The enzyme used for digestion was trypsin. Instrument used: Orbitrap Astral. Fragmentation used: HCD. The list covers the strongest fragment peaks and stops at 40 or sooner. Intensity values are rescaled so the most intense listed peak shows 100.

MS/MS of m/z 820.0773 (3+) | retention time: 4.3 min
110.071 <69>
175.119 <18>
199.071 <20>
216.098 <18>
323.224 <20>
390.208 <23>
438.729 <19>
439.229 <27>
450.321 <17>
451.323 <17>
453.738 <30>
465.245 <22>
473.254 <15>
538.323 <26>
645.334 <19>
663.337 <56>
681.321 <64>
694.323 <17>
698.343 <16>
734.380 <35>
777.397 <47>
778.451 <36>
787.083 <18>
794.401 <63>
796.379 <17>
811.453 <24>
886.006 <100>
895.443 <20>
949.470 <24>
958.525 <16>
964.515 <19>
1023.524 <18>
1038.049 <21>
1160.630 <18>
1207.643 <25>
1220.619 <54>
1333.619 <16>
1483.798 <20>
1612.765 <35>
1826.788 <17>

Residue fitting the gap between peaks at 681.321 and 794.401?
They sit 113.080 apart, and that matches leucine or isoleucine (L/I) (residue mass 113.084).

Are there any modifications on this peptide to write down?
Yes, a TMTpro tag on the N-terminus and carbamidomethylation on C1.

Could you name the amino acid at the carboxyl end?
R = arginine.

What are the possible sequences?
[TMTpro]-C[Carbamidomethyl]SELTQSQASLQSASSVGSAR
Certainty: firm, 99%

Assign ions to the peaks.
175.119: y1 | 216.098: internal GSA | 390.208: y4 | 465.245: b1 | 645.334: y7-H2O | 663.337: y7 | 681.321: b3 | 734.380: y8 | 794.401: b4 | 895.443: b5 | 949.470: y10 | 1023.524: b6 | 1220.619: y13